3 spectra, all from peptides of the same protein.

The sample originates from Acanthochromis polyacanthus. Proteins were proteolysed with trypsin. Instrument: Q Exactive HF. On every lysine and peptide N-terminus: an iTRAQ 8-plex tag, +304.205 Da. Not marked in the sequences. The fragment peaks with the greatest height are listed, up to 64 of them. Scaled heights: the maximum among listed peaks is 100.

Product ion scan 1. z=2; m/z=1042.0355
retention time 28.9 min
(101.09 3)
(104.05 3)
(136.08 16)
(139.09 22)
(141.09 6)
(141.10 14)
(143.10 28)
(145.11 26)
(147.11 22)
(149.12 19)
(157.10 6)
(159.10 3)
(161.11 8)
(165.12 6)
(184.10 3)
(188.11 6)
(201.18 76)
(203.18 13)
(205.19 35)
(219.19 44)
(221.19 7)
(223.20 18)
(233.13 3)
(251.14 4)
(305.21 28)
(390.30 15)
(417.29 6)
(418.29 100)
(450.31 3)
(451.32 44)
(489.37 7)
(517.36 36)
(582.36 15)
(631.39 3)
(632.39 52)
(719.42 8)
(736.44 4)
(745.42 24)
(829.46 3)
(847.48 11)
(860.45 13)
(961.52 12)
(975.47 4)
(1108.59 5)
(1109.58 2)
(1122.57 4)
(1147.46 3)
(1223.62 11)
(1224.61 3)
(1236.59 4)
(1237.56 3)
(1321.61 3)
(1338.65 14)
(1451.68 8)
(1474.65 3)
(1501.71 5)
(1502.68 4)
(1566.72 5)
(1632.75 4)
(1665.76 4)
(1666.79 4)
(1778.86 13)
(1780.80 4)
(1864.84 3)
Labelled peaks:
104.05 → immonium M
136.08 → immonium Y
305.21 → whole tag
390.30 → a1
418.29 → b1
451.32 → y1
489.37 → a2
517.36 → b2
582.36 → y2
632.39 → b3
719.42 → b4
745.42 → y3
829.46 → b5-18
847.48 → b5
860.45 → y4
961.52 → b6
975.47 → y5
1108.59 → b7
1223.62 → b8
1236.59 → y7
1321.61 → b9-17
1338.65 → b9
1451.68 → y9
1501.71 → b10
1566.72 → y10
1632.75 → b11
1665.76 → y11
Candidates:
- LVDSQNFDDYMK (confidence 99%)

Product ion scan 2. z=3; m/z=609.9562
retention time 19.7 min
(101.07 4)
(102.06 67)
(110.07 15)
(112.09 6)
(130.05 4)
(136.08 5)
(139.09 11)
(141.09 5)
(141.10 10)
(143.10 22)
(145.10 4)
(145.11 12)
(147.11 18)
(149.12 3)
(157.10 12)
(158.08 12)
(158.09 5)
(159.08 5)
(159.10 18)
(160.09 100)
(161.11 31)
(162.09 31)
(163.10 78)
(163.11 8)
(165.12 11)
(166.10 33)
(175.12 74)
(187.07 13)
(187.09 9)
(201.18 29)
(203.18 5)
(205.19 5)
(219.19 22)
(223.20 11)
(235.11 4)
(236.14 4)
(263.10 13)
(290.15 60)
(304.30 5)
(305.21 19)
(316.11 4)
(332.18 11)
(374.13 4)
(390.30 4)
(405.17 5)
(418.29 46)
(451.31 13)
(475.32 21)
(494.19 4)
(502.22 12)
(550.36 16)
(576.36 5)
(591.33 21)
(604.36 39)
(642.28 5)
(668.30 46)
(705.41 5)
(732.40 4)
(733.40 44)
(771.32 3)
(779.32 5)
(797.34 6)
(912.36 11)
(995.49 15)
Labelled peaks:
102.06 → immonium E
112.09 → immonium R-17
158.09 → y1-17
175.12 → y1
290.15 → y2
305.21 → whole tag
316.11 → int. GEE
390.30 → a1
405.17 → y3
418.29 → b1
475.32 → b2
502.22 → y4
576.36 → a3
604.36 → b3
705.41 → a4
733.40 → b4
995.49 → b6
Candidates:
- LGEEFDETTPDDR (confidence 99%)

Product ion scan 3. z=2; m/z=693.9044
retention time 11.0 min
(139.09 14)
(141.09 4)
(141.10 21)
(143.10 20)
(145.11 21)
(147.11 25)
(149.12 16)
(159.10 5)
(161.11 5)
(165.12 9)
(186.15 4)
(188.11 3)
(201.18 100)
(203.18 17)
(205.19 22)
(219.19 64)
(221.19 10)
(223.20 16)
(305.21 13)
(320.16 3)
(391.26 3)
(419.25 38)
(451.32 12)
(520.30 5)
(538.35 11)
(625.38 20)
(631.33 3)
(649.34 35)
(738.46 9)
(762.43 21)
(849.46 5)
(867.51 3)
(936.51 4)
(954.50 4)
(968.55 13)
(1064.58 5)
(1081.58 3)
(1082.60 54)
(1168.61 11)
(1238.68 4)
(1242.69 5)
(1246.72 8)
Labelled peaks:
305.21 → whole tag
391.26 → a1
419.25 → b1
451.32 → y1
520.30 → b2
538.35 → y2
625.38 → y3
631.33 → b3-18
649.34 → b3
738.46 → y4
762.43 → b4
849.46 → b5
867.51 → y5
936.51 → b6
968.55 → y6
Candidates:
- NTEISSK (confidence 99%)

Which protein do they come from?
Cellular retinoic acid-binding protein 1 (A0A3Q1FVP0).

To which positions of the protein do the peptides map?
LVDSQNFDDYMK (11-22), NTEISSK (60-66), LGEEFDETTPDDR (67-79).

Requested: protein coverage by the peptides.
The protein has 132 residues and they cover 32 of them (24%).